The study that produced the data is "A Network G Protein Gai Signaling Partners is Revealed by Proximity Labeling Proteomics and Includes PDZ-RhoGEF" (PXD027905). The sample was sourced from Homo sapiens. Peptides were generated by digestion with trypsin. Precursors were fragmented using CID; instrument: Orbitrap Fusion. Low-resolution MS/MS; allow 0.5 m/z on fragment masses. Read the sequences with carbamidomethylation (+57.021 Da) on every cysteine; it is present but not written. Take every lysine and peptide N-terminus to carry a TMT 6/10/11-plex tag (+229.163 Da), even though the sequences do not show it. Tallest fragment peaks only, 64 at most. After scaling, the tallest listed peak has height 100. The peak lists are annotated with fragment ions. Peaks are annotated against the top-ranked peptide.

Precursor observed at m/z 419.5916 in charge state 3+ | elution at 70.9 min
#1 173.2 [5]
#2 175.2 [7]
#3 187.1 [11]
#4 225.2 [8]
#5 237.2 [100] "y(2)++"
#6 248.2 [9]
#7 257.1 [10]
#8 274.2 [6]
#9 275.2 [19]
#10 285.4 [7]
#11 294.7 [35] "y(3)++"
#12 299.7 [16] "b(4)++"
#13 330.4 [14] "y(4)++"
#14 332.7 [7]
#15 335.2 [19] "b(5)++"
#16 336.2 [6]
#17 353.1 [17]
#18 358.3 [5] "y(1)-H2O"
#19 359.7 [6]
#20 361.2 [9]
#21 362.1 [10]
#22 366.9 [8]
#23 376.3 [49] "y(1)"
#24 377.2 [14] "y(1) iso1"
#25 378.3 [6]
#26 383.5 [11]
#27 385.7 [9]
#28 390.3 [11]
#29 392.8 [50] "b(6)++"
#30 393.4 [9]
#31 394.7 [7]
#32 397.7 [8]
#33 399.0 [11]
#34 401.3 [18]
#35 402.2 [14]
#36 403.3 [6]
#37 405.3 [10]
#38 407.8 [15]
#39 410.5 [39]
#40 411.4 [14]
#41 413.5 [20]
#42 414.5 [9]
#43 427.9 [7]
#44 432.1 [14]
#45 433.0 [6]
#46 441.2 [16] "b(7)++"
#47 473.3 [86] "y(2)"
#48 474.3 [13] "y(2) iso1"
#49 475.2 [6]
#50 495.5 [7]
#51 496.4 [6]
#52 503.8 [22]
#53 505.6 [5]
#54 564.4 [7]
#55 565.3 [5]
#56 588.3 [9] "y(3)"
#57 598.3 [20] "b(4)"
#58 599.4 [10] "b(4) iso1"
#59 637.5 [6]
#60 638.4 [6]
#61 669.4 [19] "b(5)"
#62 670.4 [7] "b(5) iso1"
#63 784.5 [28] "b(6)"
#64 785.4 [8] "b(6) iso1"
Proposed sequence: TAPVADPK [0.99]
Mods: only the fixed ones
Calculated mass: 1255.7542 Da
Share of listed intensity explained: 53%
Bond coverage: 4 of 7
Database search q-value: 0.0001
Species: Homo sapiens
Observed mass: 1255.753 Da
Residues the ladder does not order: T1-V4